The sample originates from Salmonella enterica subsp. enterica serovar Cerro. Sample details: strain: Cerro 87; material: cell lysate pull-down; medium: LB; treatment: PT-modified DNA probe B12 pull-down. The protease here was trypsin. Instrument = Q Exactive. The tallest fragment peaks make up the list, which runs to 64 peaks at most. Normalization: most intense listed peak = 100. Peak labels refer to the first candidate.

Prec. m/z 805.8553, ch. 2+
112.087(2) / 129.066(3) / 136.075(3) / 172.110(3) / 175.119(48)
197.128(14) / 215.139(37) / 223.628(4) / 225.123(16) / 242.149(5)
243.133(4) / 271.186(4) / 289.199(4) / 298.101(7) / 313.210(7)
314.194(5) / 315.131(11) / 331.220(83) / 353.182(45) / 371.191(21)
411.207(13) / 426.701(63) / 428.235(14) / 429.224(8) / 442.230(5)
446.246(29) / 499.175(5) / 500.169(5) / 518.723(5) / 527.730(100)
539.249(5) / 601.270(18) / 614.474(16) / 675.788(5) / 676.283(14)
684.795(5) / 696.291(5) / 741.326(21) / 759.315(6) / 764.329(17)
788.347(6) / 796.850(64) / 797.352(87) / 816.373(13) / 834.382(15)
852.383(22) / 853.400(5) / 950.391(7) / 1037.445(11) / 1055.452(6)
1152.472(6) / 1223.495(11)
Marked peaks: y1 175.119, y2 331.220, y3 446.246, y7^2+ 426.701, y9^2+ 527.730, y12^2+ 684.795, y13^2+ 741.326, b2 243.133, b3 371.191, b4 442.230, b7 759.315, y2-18 313.210, y2-17 314.194, y3-18 428.235, y3-17 429.224, y5-17 601.270, y6-17 764.329, y7-18 834.382, y8-17 950.391, y9-18^2+ 518.723, y11-17 1223.495, y12-18^2+ 675.788, y12-17^2+ 676.283, b2-18 225.123, b3-18 353.182, b5-18 539.249, a2 215.139, precursor-18^2+ 796.850, internal LQ 242.149, internal QAD 315.131, imm(R-17) 112.087, imm(Y) 136.075, precursor-18^2+ isotope 797.352
Top candidate: ELQADSDAYGDDRR - near certain, 99%
Modifications: none | Precursor mass error: -0.5 ppm | Explained intensity: 84% | Cleavages seen: 9 of 13